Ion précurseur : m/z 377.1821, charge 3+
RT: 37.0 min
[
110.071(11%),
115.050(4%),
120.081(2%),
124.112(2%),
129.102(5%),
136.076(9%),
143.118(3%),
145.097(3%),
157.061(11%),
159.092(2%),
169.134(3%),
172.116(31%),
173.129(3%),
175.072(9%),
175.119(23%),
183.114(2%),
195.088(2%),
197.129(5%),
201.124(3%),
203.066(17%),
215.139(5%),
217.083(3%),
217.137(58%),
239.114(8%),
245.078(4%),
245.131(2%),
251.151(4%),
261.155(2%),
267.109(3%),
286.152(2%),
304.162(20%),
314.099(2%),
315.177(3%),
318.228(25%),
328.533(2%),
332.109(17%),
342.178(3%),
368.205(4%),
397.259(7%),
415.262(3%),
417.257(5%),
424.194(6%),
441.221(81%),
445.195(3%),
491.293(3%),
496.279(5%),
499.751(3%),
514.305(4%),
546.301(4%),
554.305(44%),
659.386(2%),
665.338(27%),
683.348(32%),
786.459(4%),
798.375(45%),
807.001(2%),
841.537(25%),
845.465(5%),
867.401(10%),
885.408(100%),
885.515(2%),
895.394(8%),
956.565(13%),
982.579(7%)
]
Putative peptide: MISDEIHER - 99%
Modifications: none | Chemical formula: C46H76N14O17S | Calculated monoisotopic mass: 1128.5234 Da | Explained intensity: 71%
Peaks accounted for: imm(H) at 110.07; int IS-CO at 173.13; int SD-CO at 175.07; y1 at 175.12; int IS-H2O at 183.11; int IS at 201.12; int SD at 203.07; int DE-CO at 217.08; a2 at 217.14; int HE-CO at 239.11; int DE at 245.08; b2 at 245.13; int IH at 251.15; int HE at 267.11; y2-H2O at 286.15; y2 at 304.16; int SDE-H2O at 314.10; int SDE at 332.11; y5(2+) at 342.18; y3-NH3 at 424.19; y3 at 441.22; int ISDE at 445.20; y8(2+) at 499.75; y4 at 554.31; y5-H2O at 665.34; y5 at 683.35; y6 at 798.38; y7-H2O at 867.40; y7 at 885.41

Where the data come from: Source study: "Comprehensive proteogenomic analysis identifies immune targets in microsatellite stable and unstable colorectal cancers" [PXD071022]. The analysed material came from Homo sapiens. Peptides analyzed as is, no protease digest. Which instrument? Orbitrap Ascend.